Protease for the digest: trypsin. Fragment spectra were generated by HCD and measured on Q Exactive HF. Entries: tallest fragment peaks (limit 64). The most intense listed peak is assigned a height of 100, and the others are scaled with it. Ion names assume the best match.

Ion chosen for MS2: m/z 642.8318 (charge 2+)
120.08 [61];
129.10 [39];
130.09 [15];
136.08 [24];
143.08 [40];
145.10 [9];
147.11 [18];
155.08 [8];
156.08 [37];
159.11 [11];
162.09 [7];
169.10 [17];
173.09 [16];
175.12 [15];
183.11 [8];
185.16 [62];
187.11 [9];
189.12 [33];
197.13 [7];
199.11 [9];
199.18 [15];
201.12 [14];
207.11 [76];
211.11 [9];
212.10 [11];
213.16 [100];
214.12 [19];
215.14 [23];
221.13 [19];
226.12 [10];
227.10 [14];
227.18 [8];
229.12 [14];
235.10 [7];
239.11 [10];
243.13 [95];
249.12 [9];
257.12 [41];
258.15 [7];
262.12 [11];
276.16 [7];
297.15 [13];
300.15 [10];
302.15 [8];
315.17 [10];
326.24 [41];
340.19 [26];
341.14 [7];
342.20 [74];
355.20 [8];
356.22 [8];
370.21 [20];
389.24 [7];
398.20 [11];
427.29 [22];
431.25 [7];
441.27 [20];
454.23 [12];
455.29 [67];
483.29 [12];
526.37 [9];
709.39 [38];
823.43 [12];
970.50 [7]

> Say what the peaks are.
mz,ion
156.08,y1
257.12,y2
370.21,y3
483.29,y4
709.39,y6
355.20,y6^2+
823.43,y7
970.50,y8
143.08,b2
214.12,b3
315.17,b4
239.11,y2-H2O
297.15,b4-H2O
340.19,int PEL
341.14,int NPE
356.22,int ELI
454.23,int NPEL
120.08,immonium F

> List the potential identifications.
AAATFNPELITH
Assignment confidence: 0.99

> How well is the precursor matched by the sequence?
Theory gives m/z 642.8328; the error is then -1.5 ppm.

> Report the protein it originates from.
Peroxisomal acyl-coenzyme A oxidase 1 (Acox1, Q9R0H0), residues 10 to 21; the same sequence is also encoded elsewhere (other genes: 1).

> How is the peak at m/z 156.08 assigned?
Ion: y1. m/z: 156.08. Corresponds to the last residue (H), charge 1+.

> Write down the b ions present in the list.
b2, b3 and b4.